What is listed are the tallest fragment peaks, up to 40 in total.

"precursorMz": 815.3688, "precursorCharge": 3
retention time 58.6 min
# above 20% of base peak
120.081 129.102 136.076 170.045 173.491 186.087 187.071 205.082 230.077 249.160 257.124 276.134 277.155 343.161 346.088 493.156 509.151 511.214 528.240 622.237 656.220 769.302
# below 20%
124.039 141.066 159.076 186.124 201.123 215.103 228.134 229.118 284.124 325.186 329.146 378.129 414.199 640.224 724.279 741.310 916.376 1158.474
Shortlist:
1. IYDDDFFQNLDGVANALDNVDA, probability 90%
PTMs: none
Theoretical neutral mass: 2443.0816 Da
Mass error: +1.2 ppm
Bond coverage: 6 of 21
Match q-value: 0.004
Protein match: Ubiquitin-like modifier-activating enzyme 1 (UBA1, P22314)
Location: 559-580
Precursor neutral mass: 2443.085 Da
Termini: one end was not made by the enzyme
Order not fixed by the main ion series: I1-Y2, Q8-N9, L10-V20, D21-A22
Fragment assignments: y2 (205.08), imm. F (120.08), a2 (249.16), imm. Y (136.08), internal DN (230.08), internal YDDD (509.15), b6 (769.30), y2-H2O (187.07), internal DDD (346.09), internal DDDF (493.16), internal AN (186.09), internal NLD (343.16), internal FQ (276.13), b2 (277.16), internal ANA (257.12), b5 (622.24), internal DDF (378.13), internal DNV (329.15), a6 (741.31), b9 (1158.47), internal NALD (414.20), internal VD (215.10), b7 (916.38), internal NL (228.13), internal LD (229.12), internal LD-CO (201.12)

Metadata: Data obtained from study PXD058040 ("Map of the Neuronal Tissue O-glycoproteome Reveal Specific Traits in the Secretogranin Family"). The sample comes from Homo sapiens. Sample details: strain: SH-SY5Y; material: conditioned culture medium (secretome); genotype: wild type; medium: serum-free RPMI. Digestion: trypsin. These are HCD spectra acquired on Orbitrap Fusion.